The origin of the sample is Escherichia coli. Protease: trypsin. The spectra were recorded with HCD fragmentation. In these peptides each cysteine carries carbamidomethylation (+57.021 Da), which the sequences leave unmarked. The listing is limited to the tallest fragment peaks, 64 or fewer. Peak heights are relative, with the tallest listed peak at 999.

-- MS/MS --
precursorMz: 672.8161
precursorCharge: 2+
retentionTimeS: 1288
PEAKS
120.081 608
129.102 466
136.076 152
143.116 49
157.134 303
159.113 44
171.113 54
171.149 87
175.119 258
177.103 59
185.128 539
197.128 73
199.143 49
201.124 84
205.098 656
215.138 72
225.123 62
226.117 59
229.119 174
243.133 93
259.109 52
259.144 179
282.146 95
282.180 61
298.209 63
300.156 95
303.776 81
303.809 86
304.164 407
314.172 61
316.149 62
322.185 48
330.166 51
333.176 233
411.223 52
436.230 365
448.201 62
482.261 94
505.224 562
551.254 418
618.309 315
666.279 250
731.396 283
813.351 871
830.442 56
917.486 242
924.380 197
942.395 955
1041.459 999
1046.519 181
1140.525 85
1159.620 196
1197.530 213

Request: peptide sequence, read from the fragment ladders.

A precursor at m/z 672.8161 with charge 2+ means a neutral mass of 1343.618 Da.

Series: y; read from: C-terminus; start: water plus a proton (19.018):
y1 175.119: +156.101 = R
y2 322.185: +147.066 = F
y3 436.230: +114.045 = N
y4 551.254: +115.024 = D
y5 666.279: +115.025 = D
y6 813.351: +147.072 = F
y7 942.395: +129.044 = E
y8 1041.459: +99.064 = V
y9 1140.525: +99.066 = V
y10 1197.530: +57.005 = G
Last y ion to MH+: 147.09 = F

b series (read from the N-terminus; start 1.007, a proton):
b2 205.098: +204.091 = a gap, perhaps F + G
b3 304.164: +99.066 = V

Peptide match FGVVEFDDNFR; calc. mass 1343.615 Da.

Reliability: very strong, 99%
Assigned peaks:
ion	m/z
imm F	120.081
internal VV-CO	171.149
y1	175.119
a2	177.103
internal VV	199.143
internal VE-CO	201.124
b2	205.098
internal VE	229.119
b3	304.164
y2	322.185
y3	436.230
y4	551.254
y5	666.279
y6	813.351
y7-H2O	924.380
y7	942.395
y8	1041.459
y9	1140.525
y10	1197.530